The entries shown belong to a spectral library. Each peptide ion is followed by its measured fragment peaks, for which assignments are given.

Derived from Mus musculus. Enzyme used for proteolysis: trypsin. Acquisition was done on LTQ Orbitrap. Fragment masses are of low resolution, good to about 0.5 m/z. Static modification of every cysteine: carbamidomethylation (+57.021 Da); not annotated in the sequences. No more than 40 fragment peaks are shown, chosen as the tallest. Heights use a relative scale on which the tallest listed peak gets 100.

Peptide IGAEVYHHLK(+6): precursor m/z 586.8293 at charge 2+
578.00:100 "prec-H2O++",
568.74:77,
906.40:58,
577.40:44,
703.43:40 "y5+",
907.51:39,
501.79:35 "y8++",
530.28:34 "y9++",
508.67:29,
550.72:28,
802.42:27 "y6+",
770.52:22 "b7+",
1020.61:22 "b9+",
520.19:21,
569.41:21,
403.36:20 "y3+",
266.19:18 "y2+",
514.54:18,
572.04:17,
517.92:15,
541.84:15,
564.81:14,
540.43:13 "y4+",
750.42:13,
466.28:11 "y7++",
249.18:11 "y2-NH3+",
1034.44:11,
551.47:10,
470.23:10 "b5+",
510.95:9 "b9++",
357.13:8,
562.47:8,
564.07:8,
251.28:8,
496.98:8,
574.96:7,
931.39:7,
702.73:7,
558.03:7,
457.33:7 "y7-H2O++"
Assignment confidence: near certain, 99%

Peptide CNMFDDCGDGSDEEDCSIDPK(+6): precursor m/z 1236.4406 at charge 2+
1357.22:100 "y12+",
1114.98:70 "b9+",
1689.40:54 "y15+",
1804.40:49 "y16+",
1529.24:47 "y14+",
1218.76:41,
1099.31:41 "y19++",
1213.17:39 "y10+",
1358.32:36 "y12+ iso1",
1747.06:33 "b15+",
1920.35:32 "y17+ iso1",
1098.34:30 "y9+",
840.31:29 "y7+",
783.09:28 "b6+",
1555.28:27,
1919.33:27 "y17+",
725.30:26 "y6+",
1672.21:24,
1670.08:24,
565.17:23 "y5+",
406.14:23 "b3+",
1374.15:22 "b12+",
1107.99:21,
1805.21:21 "y16+ iso1",
1530.28:19 "y14+ iso1",
969.23:19 "y8+",
1116.01:19 "b9+ iso1",
1817.24:19,
1080.16:19 "y9-H2O+",
1440.28:18,
1690.36:18 "y15+ iso1",
1172.44:17,
1280.08:17,
1441.38:15,
1472.50:15 "y13+",
970.37:15 "y8+ iso1",
553.02:15 "b4+",
1890.26:15 "b16-NH3+",
668.16:15 "b5+",
1948.33:15
Assignment confidence: near certain, 99%

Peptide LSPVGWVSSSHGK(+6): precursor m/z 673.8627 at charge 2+
573.75:100 "y11++",
664.61:46 "prec-H2O++",
539.29:32,
656.09:22,
655.30:14,
950.38:13 "y9+",
707.34:10 "y7+",
608.23:10 "y6+",
637.14:8,
617.39:8,
637.96:8,
601.13:7,
630.30:7,
564.71:7,
663.73:6,
661.23:6,
622.36:6 "b6-H2O+",
651.77:6,
651.05:5,
893.53:5 "y8+",
629.56:5,
715.58:5,
642.49:4,
602.22:4,
628.64:4,
649.96:4,
949.77:4,
739.12:4,
521.28:3 "y5+",
640.31:3 "b6+",
665.41:3,
609.27:3 "y6+ iso1",
658.52:3,
657.32:3,
397.23:3 "b4+",
643.48:3,
540.40:3,
426.22:3 "a5+",
612.10:3,
459.28:3
Assignment confidence: near certain, 99%

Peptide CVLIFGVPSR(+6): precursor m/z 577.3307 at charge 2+
567.44:100,
568.64:94,
554.05:84,
558.72:82,
540.67:77,
668.33:71 "y6+",
559.69:68,
555.43:68,
532.15:61,
556.47:60,
539.96:58,
541.71:57,
521.11:49 "y5+",
564.46:48,
547.10:41,
781.25:41 "y7+",
523.12:40,
565.25:35,
373.12:34 "b3+",
563.09:34,
676.86:32,
365.10:31 "y3+",
561.80:31,
628.37:31,
632.81:28,
894.46:27 "y8+",
374.39:27,
546.12:26,
522.31:25,
486.23:25 "b4+",
669.09:24,
483.67:23,
713.45:22,
469.35:22,
633.73:21,
532.93:21,
487.21:20,
895.28:19 "y8+ iso1",
552.82:19,
503.99:19
Assignment confidence: near certain, 99%